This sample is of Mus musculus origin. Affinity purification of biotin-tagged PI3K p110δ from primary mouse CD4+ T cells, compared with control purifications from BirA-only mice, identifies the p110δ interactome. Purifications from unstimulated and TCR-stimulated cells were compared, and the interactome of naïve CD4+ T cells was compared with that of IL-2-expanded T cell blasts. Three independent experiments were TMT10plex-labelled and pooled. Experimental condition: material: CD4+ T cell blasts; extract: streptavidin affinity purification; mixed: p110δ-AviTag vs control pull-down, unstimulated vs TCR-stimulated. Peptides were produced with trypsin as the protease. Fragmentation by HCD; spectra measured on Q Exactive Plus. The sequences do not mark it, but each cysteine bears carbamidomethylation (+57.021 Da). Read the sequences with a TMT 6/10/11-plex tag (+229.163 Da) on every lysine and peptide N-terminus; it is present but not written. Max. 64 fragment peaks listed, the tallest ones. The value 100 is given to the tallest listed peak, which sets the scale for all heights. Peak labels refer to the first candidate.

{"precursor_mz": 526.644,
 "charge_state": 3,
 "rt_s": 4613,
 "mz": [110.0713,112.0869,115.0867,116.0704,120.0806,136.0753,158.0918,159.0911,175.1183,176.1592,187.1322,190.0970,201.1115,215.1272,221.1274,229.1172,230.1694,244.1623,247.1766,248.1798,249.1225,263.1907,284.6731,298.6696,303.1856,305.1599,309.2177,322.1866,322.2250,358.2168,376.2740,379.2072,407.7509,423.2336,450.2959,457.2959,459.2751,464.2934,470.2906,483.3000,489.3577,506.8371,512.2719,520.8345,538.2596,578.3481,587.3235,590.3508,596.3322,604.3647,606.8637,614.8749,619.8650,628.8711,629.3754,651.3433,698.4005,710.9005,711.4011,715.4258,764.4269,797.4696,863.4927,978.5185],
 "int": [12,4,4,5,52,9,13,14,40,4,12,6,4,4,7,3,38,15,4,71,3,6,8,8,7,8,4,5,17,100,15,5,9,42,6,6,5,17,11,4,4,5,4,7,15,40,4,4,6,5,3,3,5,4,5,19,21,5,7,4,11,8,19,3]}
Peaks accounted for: 112.0869 (imm(R-NH3)), 120.0806 (imm(F)), 158.0918 (y1-NH3+), 175.1183 (y1+), 221.1274 (int. TF-CO), 229.1172 (int. ID), 230.1694 (intact tag), 244.1623 (b2++), 249.1225 (int. TF), 305.1599 (y2-NH3+), 322.1866 (y2+), 358.2168 (b4++), 407.7509 (b5++), 423.2336 (y3+), 464.2934 (b6++), 470.2906 (b2-NH3+), 520.8345 (b7++), 538.2596 (y4+), 578.3481 (b8++), 619.8650 (b9-H2O++), 628.8711 (b9++), 629.3754 (b9++ 13C), 651.3433 (y5+), 698.4005 (b4-NH3+), 715.4258 (b4+), 764.4269 (y6+), 797.4696 (b5-NH3+), 863.4927 (y7+), 978.5185 (y8+)
Candidate: TRIDVLLDTFR (confidence 0.99)
Modifications: only the fixed ones | Monoisotopic mass: 1576.9140 Da | Bond coverage: 9 of 10 | Observed mass: 1576.910 Da | Residues whose order the peaks leave open: T1-R2